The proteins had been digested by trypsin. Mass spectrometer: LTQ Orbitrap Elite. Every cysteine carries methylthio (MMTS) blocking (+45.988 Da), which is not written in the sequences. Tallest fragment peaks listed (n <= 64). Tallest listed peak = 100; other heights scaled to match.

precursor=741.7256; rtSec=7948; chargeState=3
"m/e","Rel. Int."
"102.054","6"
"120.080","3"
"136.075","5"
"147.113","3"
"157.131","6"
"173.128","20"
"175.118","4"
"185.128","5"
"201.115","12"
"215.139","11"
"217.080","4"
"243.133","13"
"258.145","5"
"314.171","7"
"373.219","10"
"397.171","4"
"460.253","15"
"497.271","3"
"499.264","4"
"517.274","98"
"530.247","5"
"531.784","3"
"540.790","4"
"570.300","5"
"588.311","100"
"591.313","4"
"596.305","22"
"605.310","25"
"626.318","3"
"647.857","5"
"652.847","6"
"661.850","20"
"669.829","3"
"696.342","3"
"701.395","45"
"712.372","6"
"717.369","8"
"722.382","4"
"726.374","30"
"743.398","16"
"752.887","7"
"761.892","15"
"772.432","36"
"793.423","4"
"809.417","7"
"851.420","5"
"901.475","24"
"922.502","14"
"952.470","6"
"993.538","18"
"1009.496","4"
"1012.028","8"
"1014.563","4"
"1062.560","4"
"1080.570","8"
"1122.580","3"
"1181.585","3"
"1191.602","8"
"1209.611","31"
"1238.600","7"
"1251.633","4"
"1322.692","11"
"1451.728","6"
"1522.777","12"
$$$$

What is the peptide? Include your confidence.
  SIGVTDHVLASELEAIAGSPTR (prob. 0.99)

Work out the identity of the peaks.
ion	m/z
y1	175.118
y3	373.219
y4	460.253
y5	517.274
y6	588.311
y7	701.395
y8	772.432
y9	901.475
y10	1014.563
y20^2	1012.028
b3	258.145
b8	809.417
b9	922.502
b10	993.538
b10^2	497.271
b11	1080.570
b11^2	540.790
b12	1209.611
b12^2	605.310
b13	1322.692
b13^2	661.850
b14	1451.728
b14^2	726.374
b15	1522.777
b15^2	761.892
y5-H2O	499.264
y6-H2O	570.300
b11-H2O	1062.560
b11-H2O^2	531.784
b12-H2O	1191.602
b12-H2O^2	596.305
b13-H2O^2	652.847
b14-H2O^2	717.369
b15-H2O^2	752.887
a2	173.128
internal LA	185.128
internal EL-CO	215.139
internal TD	217.080
internal EL	243.133
internal LEA	314.171
E immonium	102.054

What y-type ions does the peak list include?
y1, y3, y4, y5, y6, y7, y8, y9, y10 and y20.